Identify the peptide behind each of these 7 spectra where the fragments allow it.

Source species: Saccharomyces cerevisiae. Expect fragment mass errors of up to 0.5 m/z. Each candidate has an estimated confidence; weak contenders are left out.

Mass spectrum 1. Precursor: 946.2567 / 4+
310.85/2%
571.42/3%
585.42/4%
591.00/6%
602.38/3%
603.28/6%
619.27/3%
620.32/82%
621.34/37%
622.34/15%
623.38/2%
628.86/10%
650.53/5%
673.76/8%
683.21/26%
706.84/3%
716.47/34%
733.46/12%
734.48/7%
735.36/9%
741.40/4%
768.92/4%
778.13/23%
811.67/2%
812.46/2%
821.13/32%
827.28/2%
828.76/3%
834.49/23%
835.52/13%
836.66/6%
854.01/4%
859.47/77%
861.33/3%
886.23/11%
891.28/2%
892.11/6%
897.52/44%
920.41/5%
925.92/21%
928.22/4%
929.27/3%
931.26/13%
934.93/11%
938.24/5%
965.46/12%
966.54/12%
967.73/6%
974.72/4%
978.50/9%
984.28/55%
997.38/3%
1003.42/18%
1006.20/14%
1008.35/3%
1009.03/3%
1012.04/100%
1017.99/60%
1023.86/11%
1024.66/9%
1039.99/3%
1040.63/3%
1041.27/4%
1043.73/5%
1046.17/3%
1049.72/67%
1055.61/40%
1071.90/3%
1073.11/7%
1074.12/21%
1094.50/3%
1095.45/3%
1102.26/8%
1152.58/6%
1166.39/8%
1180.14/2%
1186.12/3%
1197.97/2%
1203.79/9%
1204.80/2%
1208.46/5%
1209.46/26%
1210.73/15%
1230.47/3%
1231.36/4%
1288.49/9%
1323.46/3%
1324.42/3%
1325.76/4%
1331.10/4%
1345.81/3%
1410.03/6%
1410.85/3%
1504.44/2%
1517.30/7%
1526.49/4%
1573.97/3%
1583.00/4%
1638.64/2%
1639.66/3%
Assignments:
- y5, 620.32
- y5 isotope, 621.34
- y7, 834.49
- y7 isotope, 835.52
- y6, 733.46
- y8, 965.46
- b11 2+, 1023.86
- b25 3+, 1203.79
- y6 isotope, 734.48
- y5-NH3, 603.28
- y10, 1208.46
- y9, 1094.50
- y5-H2O, 602.38
- b15 2+, 1230.47
- y9 isotope, 1095.45
- b3, 571.42
- b5, 812.46
Sequence: [+229.1629]-VIEQLK[+229.1629]EK[+229.1629]NLYVGQEDNEMTIPTC[+57.0215]SR
Probability: 99%
Other possibilities: n/a
Modifications: a TMT 6/10/11-plex tag on the N-terminus, a TMT 6/10/11-plex tag on K6, a TMT 6/10/11-plex tag on K8 and carbamidomethylation on C24; Calculated mass: 3780.9999 Da; Error: -0.6 ppm; Explained intensity: 19%; Organism: Saccharomyces cerevisiae

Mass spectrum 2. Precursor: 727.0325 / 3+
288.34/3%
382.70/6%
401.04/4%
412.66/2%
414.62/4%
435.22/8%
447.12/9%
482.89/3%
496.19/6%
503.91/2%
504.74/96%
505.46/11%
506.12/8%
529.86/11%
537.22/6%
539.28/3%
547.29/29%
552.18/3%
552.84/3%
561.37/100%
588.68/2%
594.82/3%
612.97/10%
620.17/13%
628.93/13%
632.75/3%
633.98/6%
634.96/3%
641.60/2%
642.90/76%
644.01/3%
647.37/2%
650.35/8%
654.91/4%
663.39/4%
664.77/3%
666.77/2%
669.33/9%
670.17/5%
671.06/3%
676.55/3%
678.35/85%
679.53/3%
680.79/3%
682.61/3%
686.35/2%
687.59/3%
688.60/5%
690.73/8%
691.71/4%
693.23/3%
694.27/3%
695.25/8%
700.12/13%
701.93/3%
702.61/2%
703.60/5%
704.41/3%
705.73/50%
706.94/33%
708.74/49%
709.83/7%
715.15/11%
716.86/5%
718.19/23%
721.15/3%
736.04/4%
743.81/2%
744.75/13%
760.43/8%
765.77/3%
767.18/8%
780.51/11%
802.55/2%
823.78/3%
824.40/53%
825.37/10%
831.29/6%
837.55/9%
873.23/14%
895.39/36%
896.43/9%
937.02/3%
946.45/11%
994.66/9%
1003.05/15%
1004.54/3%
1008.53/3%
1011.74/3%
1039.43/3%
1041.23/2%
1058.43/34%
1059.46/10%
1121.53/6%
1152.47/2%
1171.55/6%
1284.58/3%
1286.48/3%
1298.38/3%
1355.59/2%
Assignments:
- b8 2+, 561.37
- b7 2+, 504.74
- b10 2+, 678.35
- b9 2+, 642.90
- y7, 824.40
- y12 2+, 708.74
- y8, 895.39
- y9, 1058.43
- b16 2+, 1003.05
- b14 2+, 873.23
- y5, 620.17
- b12 2+, 780.51
- b15 2+, 946.45
- y9 2+, 529.86
- y7 isotope, 825.37
- y9 isotope, 1059.46
- y8 isotope, 896.43
- b13 2+, 837.55
- b10-H2O 2+, 669.33
- b6 2+, 447.12
- y6, 767.18
- y4, 506.12
- y3, 435.22
- b4, 650.35
- b8, 1121.53
- y10, 1171.55
- b3, 537.22
- b7, 1008.53
- y11, 1286.48
- b9, 1284.58
- b10, 1355.59
Sequence: [+229.1629]-GLHLNEDIYAGM[+15.9949]NAM[+15.9949]LR
Probability: 99%
Other possibilities: n/a
Modifications: a TMT 6/10/11-plex tag on the N-terminus, oxidation on M12 and oxidation on M15; Calculated mass: 2178.0764 Da; Error: -0.4 ppm; Explained intensity: 63%; Organism: Saccharomyces cerevisiae

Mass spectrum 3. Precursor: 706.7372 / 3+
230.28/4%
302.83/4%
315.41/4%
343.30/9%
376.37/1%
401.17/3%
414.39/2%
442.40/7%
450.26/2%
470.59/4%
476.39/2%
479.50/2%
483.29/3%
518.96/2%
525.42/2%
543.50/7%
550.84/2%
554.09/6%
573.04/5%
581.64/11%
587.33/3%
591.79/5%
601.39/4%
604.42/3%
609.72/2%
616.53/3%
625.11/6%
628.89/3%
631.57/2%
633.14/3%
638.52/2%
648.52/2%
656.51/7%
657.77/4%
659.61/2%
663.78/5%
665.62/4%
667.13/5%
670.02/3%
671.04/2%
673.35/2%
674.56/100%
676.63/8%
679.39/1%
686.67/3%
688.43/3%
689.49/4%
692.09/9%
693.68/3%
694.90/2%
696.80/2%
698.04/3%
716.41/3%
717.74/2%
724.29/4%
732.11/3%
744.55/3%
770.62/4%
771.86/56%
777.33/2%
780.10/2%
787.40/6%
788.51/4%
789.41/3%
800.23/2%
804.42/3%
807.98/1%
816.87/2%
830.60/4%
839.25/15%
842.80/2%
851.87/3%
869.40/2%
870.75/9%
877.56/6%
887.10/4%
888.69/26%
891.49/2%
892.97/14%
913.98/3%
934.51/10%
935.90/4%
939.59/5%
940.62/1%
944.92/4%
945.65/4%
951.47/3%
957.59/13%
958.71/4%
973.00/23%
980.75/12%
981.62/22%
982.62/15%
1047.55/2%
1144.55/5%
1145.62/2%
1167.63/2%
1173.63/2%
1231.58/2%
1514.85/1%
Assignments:
- y11 2+, 674.56
- b5, 771.86
- y15 2+, 888.69
- b15 2+, 973.00
- y14 2+, 839.25
- b7, 957.59
- y9 2+, 581.64
- y7-NH3, 934.51
- b6, 870.75
- b1, 343.30
- b2, 442.40
- b3, 543.50
- b4, 656.51
- y10 2+, 625.11
- b7-H2O, 939.59
- b7 isotope, 958.71
- a1, 315.41
- y12 2+, 732.11
- b11 2+, 693.68
- y5-NH3, 716.41
- y7, 951.47
- y4, 604.42
- y6, 804.42
- b4-H2O, 638.52
- b7-H2O isotope, 940.62
Sequence: [+229.1629]-LVTIDVSPIFAEC[+57.0215]IRR
Probability: 99%
Other possibilities: n/a
Modifications: a TMT 6/10/11-plex tag on the N-terminus and carbamidomethylation on C13; Calculated mass: 2117.1870 Da; Error: +1.3 ppm; Explained intensity: 54%; Organism: Saccharomyces cerevisiae

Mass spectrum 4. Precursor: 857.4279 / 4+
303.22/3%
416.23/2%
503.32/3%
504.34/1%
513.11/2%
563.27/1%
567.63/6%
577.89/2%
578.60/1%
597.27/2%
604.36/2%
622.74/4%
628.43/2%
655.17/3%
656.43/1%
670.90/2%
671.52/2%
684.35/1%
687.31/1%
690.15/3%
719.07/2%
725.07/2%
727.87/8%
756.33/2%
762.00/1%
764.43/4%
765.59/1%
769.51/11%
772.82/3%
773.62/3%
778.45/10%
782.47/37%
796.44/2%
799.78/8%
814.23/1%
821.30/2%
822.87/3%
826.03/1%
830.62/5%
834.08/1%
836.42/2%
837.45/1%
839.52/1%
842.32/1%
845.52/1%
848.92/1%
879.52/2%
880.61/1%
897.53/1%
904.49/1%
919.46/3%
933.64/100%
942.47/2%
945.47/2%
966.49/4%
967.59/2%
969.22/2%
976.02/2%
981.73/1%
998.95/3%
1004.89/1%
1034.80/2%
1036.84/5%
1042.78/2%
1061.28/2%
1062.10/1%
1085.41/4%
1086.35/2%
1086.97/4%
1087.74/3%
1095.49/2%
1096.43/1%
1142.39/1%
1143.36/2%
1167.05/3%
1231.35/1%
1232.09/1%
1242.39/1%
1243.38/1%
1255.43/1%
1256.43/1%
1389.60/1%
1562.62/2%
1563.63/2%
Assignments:
- b8 2+, 727.87
- b14 2+, 1086.97
- y7, 764.43
- y9, 966.49
- y5, 503.32
- y3, 303.22
- b15 2+, 1167.05
- y9 isotope, 967.59
- y6, 604.36
- y11 2+, 628.43
- b6 2+, 577.89
- y7 isotope, 765.59
- y5 isotope, 504.34
Sequence: [+229.1629]-FADAK[+229.1629]YWLTYFPPLC[+57.0215]ESDC[+57.0215]TSLGAR
Probability: 99%
Other possibilities: n/a
Modifications: a TMT 6/10/11-plex tag on the N-terminus, a TMT 6/10/11-plex tag on K5, carbamidomethylation on C15 and carbamidomethylation on C19; Calculated mass: 3425.6830 Da; Error: -0.2 ppm; Explained intensity: 12%; Organism: Saccharomyces cerevisiae

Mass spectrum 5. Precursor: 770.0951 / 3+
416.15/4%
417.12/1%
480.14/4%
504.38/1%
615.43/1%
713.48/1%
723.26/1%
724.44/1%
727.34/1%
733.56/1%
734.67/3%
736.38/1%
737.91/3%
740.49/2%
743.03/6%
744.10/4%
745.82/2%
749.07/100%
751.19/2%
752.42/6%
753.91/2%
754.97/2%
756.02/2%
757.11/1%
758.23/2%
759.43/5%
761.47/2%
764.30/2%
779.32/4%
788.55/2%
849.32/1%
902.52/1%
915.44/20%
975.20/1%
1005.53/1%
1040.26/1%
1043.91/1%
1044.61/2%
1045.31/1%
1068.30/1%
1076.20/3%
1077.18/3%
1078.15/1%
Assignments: -
Sequence: no confident match

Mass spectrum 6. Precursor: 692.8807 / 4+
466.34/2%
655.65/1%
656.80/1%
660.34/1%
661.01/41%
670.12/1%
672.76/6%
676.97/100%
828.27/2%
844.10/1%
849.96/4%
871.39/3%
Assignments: -
Sequence: no peptide assigned

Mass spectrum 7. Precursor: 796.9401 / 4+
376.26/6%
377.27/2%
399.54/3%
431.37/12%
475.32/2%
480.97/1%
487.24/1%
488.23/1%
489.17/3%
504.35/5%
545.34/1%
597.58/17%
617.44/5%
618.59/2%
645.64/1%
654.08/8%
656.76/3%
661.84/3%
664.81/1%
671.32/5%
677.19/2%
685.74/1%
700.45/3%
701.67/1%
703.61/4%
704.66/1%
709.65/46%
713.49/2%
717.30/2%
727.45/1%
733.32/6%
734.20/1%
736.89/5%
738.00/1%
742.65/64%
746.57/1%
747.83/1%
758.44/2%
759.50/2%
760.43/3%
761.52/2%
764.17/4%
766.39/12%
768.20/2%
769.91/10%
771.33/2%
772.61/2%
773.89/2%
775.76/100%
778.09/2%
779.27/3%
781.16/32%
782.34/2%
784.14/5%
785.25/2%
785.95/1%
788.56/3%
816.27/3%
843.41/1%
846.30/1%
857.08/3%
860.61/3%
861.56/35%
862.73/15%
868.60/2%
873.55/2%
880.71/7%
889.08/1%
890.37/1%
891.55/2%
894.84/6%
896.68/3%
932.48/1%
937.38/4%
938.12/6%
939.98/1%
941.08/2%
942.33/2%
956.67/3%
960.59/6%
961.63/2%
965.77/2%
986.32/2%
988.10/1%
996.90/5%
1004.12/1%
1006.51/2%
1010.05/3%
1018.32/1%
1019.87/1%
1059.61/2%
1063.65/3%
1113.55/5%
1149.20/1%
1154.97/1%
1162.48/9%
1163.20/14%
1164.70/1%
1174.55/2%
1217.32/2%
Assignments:
- b16 3+, 775.76
- b15 3+, 742.65
- b14 3+, 709.65
- y5, 861.56
- b6 2+, 597.58
- y5 isotope, 862.73
- y5 2+, 431.37
- b16 2+, 1162.48
- b7 2+, 654.08
- b11 2+, 880.71
- y6, 960.59
- y1, 376.26
- y3, 617.44
- y2, 504.35
- b14 2+, 1063.65
- y3 isotope, 618.59
- y6 isotope, 961.63
- y7, 1059.61
- y1 isotope, 377.27
Sequence: [+229.1629]-WTK[+229.1629]GFDIPNIENHDVVPM[+15.9949]LQK[+229.1629]
Probability: 99%
Other possibilities: n/a
Modifications: a TMT 6/10/11-plex tag on the N-terminus, a TMT 6/10/11-plex tag on K3, oxidation on M18 and a TMT 6/10/11-plex tag on K21; Calculated mass: 3183.7359 Da; Error: -1.5 ppm; Explained intensity: 59%; Organism: Saccharomyces cerevisiae